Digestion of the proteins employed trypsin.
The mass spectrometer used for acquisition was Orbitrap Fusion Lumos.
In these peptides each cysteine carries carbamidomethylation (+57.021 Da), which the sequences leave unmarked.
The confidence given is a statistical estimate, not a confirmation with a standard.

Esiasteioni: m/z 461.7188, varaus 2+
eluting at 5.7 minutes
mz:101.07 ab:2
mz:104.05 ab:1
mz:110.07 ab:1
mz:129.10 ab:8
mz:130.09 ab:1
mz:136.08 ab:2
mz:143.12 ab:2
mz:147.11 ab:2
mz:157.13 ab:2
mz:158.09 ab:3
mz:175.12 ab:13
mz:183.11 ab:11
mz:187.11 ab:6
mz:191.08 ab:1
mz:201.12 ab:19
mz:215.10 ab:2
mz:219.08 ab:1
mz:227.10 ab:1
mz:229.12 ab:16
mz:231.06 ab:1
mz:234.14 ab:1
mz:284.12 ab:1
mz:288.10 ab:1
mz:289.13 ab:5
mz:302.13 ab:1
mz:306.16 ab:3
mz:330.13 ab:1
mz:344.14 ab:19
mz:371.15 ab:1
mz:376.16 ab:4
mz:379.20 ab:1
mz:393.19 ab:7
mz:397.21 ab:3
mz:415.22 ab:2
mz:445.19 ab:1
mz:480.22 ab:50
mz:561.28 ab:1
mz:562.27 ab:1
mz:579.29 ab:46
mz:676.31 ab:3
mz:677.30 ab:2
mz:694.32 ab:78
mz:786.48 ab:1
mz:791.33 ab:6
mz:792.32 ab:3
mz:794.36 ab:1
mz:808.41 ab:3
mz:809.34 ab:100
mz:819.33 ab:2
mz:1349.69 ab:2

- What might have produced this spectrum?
  #1 IDDVSSMR	0.99

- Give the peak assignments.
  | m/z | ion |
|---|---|
| 104.05 | immonium M |
| 158.09 | y1-NH3 |
| 175.12 | y1 |
| 187.11 | int(VS) |
| 191.08 | int(SM-CO) |
| 201.12 | a2 |
| 215.10 | int(DV) |
| 219.08 | int(SM) |
| 229.12 | b2 |
| 231.06 | int(DD) |
| 284.12 | int(DVS-H2O) |
| 289.13 | y2-NH3 |
| 302.13 | int(DVS) |
| 306.16 | y2 |
| 330.13 | int(DDV) |
| 344.14 | b3 |
| 376.16 | y3-NH3 |
| 393.19 | y3 |
| 480.22 | y4 |
| 561.28 | y5-H2O |
| 562.27 | y5-NH3 |
| 579.29 | y5 |
| 676.31 | y6-H2O |
| 677.30 | y6-NH3 |
| 694.32 | y6 |
| 791.33 | y7-H2O |
| 792.32 | y7-NH3 |
| 809.34 | y7 |

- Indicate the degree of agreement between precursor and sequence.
  From the calculated m/z, 461.7186, an error of +0.5 ppm follows.

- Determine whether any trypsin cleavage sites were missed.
  Missed cleavages: none.

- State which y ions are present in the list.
  y1, y2, y3, y4, y5, y6 and y7.

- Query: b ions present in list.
  b2 and b3.